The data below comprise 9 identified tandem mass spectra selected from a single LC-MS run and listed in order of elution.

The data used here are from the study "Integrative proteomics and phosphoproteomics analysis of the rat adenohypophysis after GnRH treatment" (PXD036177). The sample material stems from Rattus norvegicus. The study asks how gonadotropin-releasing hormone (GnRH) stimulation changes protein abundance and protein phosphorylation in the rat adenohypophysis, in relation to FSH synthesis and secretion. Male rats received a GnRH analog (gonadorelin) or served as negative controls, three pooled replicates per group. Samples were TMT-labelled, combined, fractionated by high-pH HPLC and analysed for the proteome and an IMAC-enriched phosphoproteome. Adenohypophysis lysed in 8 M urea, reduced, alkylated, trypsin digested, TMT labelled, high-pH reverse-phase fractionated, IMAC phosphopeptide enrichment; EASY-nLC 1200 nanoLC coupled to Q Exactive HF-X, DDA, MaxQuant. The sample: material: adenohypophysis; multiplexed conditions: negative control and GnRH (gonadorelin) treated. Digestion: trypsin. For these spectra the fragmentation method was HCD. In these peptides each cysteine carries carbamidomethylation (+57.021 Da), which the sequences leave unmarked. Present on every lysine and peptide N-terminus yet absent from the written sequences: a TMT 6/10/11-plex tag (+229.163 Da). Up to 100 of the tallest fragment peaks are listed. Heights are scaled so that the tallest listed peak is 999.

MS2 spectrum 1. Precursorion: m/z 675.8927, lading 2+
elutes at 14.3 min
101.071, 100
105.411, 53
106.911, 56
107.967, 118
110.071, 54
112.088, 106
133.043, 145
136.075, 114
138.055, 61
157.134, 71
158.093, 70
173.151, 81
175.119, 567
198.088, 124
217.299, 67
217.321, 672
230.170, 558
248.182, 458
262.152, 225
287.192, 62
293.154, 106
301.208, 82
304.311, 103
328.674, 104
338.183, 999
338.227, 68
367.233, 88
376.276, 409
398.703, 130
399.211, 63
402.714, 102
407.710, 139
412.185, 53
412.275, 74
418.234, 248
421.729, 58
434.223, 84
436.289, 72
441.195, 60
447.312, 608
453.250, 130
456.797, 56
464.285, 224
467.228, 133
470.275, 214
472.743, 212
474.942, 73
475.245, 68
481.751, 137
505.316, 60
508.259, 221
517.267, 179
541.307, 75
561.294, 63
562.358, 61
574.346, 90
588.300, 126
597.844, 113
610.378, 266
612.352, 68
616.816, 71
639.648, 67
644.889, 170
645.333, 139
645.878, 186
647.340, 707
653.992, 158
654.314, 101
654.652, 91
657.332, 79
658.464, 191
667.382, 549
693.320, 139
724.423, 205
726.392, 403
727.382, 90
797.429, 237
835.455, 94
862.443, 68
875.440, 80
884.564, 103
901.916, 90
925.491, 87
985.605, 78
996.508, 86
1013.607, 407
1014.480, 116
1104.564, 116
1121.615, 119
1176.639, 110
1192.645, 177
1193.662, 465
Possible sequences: {"AKPEEYR": "highly likely, 95%"}
Interpreted peaks: 175.119 is y1; 338.183 is y2; 467.228 is y3; 693.320 is y5; 301.208 is b1; 658.464 is b2; 884.564 is b4; 1013.607 is b5; 158.093 is y1-NH3; 985.605 is a5; 667.382 is p-NH3 2+; 112.088 is imm R-NH3; 136.075 is imm Y; 230.170 is whole tag

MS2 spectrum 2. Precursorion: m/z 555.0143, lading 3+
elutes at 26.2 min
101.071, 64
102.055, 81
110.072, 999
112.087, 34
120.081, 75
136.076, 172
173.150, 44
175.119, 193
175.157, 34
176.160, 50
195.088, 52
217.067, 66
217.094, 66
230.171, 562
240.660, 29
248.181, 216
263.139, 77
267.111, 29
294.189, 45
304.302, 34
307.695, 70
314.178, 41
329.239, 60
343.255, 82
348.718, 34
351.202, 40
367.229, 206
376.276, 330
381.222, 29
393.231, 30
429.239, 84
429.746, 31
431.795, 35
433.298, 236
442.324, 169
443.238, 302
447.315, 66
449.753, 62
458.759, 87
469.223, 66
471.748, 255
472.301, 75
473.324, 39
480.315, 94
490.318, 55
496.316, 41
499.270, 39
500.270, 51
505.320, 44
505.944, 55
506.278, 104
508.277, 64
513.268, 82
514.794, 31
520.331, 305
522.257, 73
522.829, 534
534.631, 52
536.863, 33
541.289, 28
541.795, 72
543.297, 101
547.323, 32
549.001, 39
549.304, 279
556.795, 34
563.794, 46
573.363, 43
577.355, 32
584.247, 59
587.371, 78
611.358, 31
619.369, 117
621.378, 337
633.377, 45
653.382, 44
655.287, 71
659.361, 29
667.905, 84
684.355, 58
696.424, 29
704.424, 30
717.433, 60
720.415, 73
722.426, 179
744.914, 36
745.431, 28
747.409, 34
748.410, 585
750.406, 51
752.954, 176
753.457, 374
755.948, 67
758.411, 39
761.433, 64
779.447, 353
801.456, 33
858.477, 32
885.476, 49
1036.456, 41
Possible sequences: {"VLTEEEKK": "highly likely, 90%"}
Interpreted peaks: 376.276 is y1; 431.795 is y3 2+; 496.316 is y4 2+; 611.358 is y6 2+; 667.905 is y7 2+; 329.239 is b1; 442.324 is b2; 801.456 is b5; 549.001 is p-H2O 3+; 102.055 is imm E; 230.171 is whole tag

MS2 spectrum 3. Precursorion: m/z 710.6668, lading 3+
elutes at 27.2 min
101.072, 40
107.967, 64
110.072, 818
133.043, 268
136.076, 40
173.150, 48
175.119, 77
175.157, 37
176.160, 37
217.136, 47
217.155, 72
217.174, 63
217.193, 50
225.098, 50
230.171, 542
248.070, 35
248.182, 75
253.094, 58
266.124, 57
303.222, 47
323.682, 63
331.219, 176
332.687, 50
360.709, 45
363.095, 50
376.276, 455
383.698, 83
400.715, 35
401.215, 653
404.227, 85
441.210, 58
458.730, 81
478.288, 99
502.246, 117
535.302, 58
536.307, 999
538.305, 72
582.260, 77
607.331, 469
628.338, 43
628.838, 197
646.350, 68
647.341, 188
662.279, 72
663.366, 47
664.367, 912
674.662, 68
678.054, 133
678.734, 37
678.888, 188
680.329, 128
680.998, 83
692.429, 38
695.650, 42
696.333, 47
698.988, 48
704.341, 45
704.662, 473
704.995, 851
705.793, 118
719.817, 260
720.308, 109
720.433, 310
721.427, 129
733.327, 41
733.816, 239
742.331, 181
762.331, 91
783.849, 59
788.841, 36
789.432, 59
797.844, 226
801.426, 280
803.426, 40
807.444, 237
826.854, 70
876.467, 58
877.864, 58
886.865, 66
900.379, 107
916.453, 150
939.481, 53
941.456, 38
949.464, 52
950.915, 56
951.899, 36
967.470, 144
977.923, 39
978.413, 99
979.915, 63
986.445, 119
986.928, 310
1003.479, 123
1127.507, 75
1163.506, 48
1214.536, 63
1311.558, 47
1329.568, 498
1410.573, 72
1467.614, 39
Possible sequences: {"TFEISCCSDHQCK": "almost certain, 99%"}
Interpreted peaks: 376.276 is y1; 536.307 is y2; 664.367 is y3; 332.687 is y3 2+; 801.426 is y4; 401.215 is y4 2+; 916.453 is y5; 458.730 is y5 2+; 1003.479 is y6; 502.246 is y6 2+; 1163.506 is y7; 582.260 is y7 2+; 662.279 is y8 2+; 1410.573 is y9; 705.793 is y9 2+; 762.331 is y10 2+; 826.854 is y11 2+; 900.379 is y12 2+; 331.219 is b1; 478.288 is b2; 607.331 is b3; 807.444 is b5; 967.470 is b6; 1127.507 is b7; 1214.536 is b8; 1329.568 is b9; 733.816 is b10 2+; 797.844 is b11 2+; 877.864 is b12 2+; 647.341 is y3-NH3; 789.432 is b5-H2O; 949.464 is b6-H2O; 1311.558 is b9-H2O; 788.841 is b11-H2O 2+; 303.222 is a1; 939.481 is a6; 704.662 is p-H2O 3+; 704.995 is p-NH3 3+; 225.098 is internal DH-CO; 248.070 is internal SC; 253.094 is internal DH; 266.124 is internal HQ; 363.095 is internal CSD; 101.072 is imm Q; 110.072 is imm H; 133.043 is imm C(cam); 230.171 is whole tag

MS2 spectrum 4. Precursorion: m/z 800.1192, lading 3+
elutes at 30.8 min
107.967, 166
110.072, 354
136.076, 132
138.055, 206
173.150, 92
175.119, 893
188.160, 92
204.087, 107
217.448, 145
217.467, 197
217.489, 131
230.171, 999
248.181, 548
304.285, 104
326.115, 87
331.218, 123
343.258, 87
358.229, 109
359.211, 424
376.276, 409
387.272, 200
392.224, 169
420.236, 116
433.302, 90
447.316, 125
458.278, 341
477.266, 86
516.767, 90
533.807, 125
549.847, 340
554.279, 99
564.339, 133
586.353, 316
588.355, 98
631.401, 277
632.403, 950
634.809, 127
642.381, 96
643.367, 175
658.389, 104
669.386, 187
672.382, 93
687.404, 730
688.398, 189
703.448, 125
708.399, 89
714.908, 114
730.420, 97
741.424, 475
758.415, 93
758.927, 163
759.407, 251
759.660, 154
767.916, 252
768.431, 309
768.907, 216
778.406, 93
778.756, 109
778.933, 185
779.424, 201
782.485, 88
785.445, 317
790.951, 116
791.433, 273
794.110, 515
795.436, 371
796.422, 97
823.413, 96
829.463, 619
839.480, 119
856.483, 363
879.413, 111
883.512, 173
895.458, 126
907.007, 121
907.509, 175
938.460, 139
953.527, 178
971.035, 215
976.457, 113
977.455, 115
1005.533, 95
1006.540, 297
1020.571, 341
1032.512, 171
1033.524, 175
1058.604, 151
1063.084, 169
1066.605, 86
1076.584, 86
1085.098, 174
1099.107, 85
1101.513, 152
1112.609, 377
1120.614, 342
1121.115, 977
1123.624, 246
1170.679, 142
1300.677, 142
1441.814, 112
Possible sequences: {"EVQTPVSNSEKPQELVR": "almost certain, 99%"}
Interpreted peaks: 175.119 is y1; 387.272 is y3; 741.424 is y6; 549.847 is y7 2+; 714.908 is y10 2+; 758.415 is y11 2+; 856.483 is y13 2+; 907.007 is y14 2+; 971.035 is y15 2+; 1020.571 is y16 2+; 359.211 is b1; 458.278 is b2; 883.512 is b6; 829.463 is b11 2+; 1006.540 is b14 2+; 1063.084 is b15 2+; 1112.609 is b16 2+; 331.218 is a1; 794.110 is p-H2O 3+; 230.171 is whole tag; 907.509 is y14 2+ iso1

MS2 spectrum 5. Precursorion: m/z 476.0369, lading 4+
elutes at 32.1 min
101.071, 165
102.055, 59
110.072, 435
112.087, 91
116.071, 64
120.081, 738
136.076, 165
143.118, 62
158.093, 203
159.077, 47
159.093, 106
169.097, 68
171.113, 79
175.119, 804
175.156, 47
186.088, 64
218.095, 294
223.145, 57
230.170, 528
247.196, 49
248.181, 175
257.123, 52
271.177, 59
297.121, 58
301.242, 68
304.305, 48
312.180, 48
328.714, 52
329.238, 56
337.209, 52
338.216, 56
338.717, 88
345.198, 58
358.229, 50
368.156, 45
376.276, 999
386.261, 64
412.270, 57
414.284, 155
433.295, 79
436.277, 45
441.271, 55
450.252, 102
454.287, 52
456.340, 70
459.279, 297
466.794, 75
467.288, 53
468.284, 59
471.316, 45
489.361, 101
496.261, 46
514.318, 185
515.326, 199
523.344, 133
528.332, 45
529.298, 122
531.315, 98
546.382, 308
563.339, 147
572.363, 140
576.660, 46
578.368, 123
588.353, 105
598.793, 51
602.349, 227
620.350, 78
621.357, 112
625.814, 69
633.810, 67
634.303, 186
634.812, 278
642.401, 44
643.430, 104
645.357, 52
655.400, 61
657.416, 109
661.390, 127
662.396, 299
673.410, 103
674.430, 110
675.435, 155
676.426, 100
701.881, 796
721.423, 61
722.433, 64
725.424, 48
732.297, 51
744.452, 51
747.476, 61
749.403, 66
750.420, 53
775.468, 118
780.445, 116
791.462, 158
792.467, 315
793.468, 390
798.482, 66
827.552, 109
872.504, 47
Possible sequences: {"QTITAQNAAVQAVK": "almost certain, 99%"}
Interpreted peaks: 376.276 is y1; 546.382 is y3; 515.326 is y8 2+; 358.229 is b1; 459.279 is b2; 572.363 is b3; 673.410 is b4; 744.452 is b5; 872.504 is b6; 657.416 is y4-NH3; 441.271 is b2-H2O; 655.400 is b4-H2O; 101.071 is imm Q; 230.170 is whole tag

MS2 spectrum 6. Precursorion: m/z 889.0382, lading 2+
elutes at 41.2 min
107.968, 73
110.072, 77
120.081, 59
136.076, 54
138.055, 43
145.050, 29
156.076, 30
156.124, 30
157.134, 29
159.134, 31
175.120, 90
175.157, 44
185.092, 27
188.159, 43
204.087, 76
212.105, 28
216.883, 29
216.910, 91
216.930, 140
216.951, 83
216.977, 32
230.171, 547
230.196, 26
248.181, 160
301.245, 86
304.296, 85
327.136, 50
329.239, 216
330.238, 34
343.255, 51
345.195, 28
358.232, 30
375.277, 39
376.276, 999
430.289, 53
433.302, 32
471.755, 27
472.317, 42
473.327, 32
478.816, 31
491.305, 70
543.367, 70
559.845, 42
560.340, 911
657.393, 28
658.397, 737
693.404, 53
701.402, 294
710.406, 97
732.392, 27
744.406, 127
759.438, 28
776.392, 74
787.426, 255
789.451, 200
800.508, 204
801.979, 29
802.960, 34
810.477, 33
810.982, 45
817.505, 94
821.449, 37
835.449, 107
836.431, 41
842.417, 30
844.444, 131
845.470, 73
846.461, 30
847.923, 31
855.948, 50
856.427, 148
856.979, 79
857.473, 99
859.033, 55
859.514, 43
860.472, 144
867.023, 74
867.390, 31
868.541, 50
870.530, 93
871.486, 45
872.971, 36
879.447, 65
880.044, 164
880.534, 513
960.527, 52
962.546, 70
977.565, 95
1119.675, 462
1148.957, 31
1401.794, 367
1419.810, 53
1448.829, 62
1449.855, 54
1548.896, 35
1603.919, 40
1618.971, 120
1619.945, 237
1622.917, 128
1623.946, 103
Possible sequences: {"VTLDYRPVIDK": "almost certain, 99%"}
Interpreted peaks: 376.276 is y1; 491.305 is y2; 800.508 is y5; 478.816 is y6 2+; 1119.675 is y7; 560.340 is y7 2+; 1448.829 is y10; 329.239 is b1; 430.289 is b2; 543.367 is b3; 658.397 is b4; 977.565 is b6; 1401.794 is b10; 701.402 is b10 2+; 960.527 is b6-NH3; 301.245 is a1; 880.534 is p-NH3 2+; 136.076 is imm Y; 230.171 is whole tag

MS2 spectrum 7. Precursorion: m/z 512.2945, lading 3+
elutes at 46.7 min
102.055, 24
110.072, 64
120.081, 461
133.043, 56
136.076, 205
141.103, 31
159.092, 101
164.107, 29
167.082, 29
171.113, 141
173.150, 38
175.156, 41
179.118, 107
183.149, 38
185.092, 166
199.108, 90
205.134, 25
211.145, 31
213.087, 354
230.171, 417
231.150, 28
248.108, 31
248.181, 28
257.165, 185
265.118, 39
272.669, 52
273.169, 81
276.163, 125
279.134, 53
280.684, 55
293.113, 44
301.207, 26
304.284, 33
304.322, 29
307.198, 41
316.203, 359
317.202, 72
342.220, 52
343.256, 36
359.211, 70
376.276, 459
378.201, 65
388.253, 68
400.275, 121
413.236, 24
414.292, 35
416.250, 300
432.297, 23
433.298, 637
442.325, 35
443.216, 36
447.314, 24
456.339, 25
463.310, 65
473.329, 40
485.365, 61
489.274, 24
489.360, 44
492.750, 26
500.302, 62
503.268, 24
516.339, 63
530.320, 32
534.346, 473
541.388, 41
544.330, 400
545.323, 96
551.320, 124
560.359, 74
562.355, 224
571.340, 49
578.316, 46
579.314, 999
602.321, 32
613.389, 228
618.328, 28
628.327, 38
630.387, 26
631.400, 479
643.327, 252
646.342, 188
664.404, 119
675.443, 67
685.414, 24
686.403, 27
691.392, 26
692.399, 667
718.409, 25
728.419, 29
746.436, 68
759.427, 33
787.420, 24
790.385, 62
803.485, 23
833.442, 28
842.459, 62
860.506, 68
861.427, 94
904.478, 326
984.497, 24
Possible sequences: {"WYIPDPTGK": "almost certain, 99%"}
Interpreted peaks: 376.276 is y1; 433.298 is y2; 534.346 is y3; 631.400 is y4; 316.203 is y4 2+; 416.250 is b1; 579.314 is b2; 692.399 is b3; 904.478 is b5; 516.339 is y3-H2O; 613.389 is y4-H2O; 307.198 is y4-H2O 2+; 728.419 is y5-H2O; 413.236 is y6-H2O 2+; 388.253 is a1; 551.320 is a2; 664.404 is a3; 171.113 is internal PT-CO; 183.149 is internal IP-CO; 185.092 is internal PD-CO; 199.108 is internal PT; 211.145 is internal IP; 213.087 is internal PD; 136.076 is imm Y; 159.092 is imm W; 230.171 is whole tag

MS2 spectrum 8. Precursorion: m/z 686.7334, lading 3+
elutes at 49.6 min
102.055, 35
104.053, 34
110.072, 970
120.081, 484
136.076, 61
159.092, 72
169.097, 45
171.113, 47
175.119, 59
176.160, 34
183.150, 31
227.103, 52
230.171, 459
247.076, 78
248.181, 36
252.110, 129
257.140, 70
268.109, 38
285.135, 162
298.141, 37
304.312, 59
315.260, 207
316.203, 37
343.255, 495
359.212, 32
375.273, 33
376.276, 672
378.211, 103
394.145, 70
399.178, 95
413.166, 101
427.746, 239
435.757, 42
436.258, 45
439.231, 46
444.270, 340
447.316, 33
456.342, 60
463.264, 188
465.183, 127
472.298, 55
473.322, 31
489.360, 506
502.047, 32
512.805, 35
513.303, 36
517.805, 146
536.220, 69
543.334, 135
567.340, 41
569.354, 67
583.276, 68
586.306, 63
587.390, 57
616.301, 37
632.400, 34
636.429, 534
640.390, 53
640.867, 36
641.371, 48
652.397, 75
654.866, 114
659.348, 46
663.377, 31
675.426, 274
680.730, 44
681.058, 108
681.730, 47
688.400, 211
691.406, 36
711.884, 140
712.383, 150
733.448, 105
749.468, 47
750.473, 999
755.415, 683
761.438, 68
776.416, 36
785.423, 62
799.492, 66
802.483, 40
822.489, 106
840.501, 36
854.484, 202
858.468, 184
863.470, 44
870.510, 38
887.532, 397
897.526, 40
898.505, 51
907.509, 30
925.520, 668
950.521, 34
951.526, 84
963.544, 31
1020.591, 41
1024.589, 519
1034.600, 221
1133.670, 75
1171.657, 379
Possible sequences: {"LPEADVAVFHNFLK": "almost certain, 99%"}
Interpreted peaks: 376.276 is y1; 489.360 is y2; 636.429 is y3; 750.473 is y4; 887.532 is y5; 444.270 is y5 2+; 1034.600 is y6; 517.805 is y6 2+; 1133.670 is y7; 567.340 is y7 2+; 652.397 is y9 2+; 858.468 is y13 2+; 343.255 is b1; 569.354 is b3; 640.390 is b4; 755.415 is b5; 854.484 is b6; 925.520 is b7; 1024.589 is b8; 1171.657 is b9; 654.866 is b10 2+; 711.884 is b11 2+; 785.423 is b12 2+; 733.448 is y4-NH3; 870.510 is y5-NH3; 435.757 is y5-NH3 2+; 907.509 is b7-H2O; 776.416 is b12-H2O 2+; 315.260 is a1; 897.526 is a7; 680.730 is p-H2O 3+; 681.058 is p-NH3 3+; 171.113 is internal VA; 227.103 is internal PE; 252.110 is internal HN; 257.140 is internal FH-CO; 285.135 is internal FH; 298.141 is internal PEA; 399.178 is internal FHN; 413.166 is internal PEAD; 583.276 is internal PEADVA; 102.055 is imm E; 110.072 is imm H; 120.081 is imm F; 230.171 is whole tag; 436.258 is y5-NH3 2+ iso1; 712.383 is b11 2+ iso1

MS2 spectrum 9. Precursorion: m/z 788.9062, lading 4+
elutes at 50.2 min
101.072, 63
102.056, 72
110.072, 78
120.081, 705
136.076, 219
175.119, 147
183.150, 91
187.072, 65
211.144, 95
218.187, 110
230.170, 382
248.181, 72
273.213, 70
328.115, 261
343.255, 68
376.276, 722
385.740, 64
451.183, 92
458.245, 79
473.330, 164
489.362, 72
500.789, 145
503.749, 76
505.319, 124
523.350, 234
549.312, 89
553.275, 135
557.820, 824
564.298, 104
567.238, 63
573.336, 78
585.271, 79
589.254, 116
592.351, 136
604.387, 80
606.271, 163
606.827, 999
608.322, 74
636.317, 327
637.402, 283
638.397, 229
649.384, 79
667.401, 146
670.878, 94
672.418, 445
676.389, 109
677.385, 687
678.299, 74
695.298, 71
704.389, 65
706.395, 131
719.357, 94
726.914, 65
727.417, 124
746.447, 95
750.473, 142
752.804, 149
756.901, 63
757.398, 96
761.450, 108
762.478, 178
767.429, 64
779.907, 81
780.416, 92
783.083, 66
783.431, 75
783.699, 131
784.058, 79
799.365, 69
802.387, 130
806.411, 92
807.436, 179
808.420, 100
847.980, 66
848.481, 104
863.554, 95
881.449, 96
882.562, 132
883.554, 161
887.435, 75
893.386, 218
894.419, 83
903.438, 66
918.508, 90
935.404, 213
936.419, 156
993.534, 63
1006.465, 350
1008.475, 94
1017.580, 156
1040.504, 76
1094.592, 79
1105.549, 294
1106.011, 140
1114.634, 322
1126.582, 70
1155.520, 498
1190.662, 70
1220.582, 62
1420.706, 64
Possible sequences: {"ENYPCLVDAEGDVISFPPITNSEK": "highly likely, 90%"}
Interpreted peaks: 376.276 is y1; 505.319 is y2; 592.351 is y3; 706.395 is y4; 807.436 is y5; 1017.580 is y7; 1114.634 is y8; 557.820 is y8 2+; 636.317 is b3; 1105.549 is b7; 1220.582 is b8; 608.322 is a3; 585.271 is internal PCLVD; 102.056 is imm E; 120.081 is imm F; 136.076 is imm Y; 230.170 is whole tag